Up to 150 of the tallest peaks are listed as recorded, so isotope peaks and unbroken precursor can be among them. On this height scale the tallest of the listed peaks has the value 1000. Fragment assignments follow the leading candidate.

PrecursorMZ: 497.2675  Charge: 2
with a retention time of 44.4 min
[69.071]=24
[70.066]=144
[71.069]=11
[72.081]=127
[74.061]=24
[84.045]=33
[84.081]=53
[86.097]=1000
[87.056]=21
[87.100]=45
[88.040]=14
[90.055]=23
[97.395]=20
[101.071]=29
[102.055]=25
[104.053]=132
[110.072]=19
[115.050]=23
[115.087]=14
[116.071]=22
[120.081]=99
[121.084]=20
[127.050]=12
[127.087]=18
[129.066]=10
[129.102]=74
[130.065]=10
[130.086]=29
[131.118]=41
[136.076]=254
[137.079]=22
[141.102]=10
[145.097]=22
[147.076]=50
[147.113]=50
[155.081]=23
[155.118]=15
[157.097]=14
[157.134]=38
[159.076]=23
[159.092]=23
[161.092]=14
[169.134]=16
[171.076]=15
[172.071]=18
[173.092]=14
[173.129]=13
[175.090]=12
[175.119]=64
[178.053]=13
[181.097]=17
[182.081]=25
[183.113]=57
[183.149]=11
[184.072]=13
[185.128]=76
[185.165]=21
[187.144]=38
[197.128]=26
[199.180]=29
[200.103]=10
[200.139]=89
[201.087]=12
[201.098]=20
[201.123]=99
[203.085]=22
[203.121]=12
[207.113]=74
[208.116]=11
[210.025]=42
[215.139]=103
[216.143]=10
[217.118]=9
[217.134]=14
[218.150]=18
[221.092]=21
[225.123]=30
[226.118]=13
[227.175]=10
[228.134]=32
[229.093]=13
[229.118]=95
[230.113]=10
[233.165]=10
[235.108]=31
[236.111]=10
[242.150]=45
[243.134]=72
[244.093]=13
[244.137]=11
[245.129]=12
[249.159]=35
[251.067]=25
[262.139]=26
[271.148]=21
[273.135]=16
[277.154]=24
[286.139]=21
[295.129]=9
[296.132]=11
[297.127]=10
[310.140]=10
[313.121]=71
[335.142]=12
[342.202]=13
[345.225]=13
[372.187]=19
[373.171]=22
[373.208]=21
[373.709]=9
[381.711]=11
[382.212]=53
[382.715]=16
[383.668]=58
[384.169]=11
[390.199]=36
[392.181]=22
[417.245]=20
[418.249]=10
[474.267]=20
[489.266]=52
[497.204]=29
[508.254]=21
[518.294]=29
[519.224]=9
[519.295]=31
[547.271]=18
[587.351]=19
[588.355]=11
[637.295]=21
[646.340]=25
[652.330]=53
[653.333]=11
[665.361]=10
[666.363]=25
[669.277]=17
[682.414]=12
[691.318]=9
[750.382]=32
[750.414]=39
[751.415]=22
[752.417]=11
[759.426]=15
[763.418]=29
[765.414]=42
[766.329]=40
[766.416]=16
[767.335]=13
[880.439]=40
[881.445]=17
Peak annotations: y1 147.113 | y2 262.139 | y3 390.199 | y4 489.266 | y5 652.330 | y6 765.414 | y7 880.439 | b2 229.118 | b3 342.202 | y1-H2O 129.102 | y1-NH3 130.086 | y3-H2O 372.187 | y3-NH3 373.171 | a2 201.123 | internal VQ-CO 200.139 | internal VQ 228.134 | internal QD 244.093 | internal LY-CO 249.159 | internal LY 277.154 | internal DLY 392.181 | Imm-V 72.081 | Imm-Q-NH3 84.045 | Imm-K-NH3 84.081 | Imm-L/I 86.097 | Imm-D 88.040 | Imm-Q 101.071 | Imm-Y 136.076 | Imm-L/I M+1 87.100 | Imm-Y M+1 137.079 | y5 M+1 653.333 | y6 M+1 766.416 | y7 M+1 881.445
Match: IDLYVQDK
Match probability: 99%
Mods: none
Calculated monoisotopic mass: 992.5179 Da
Error: +2.6 ppm
Cleavages seen: 7 of 7
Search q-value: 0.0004
Protein match: Sortilin-related receptor (PLOB_00004097, A0ABN8Q9S5)
Position in protein: 826-833
Observed mass: 992.520 Da

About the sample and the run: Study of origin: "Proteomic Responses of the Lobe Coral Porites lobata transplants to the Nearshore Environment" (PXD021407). Organism(s): Porites lobata. The sample: material: coral fragment; extract: host S9 post-mitochondrial protein fraction, tryptic digest. Digest: trypsin. Precursors were fragmented using HCD; instrument: Q Exactive.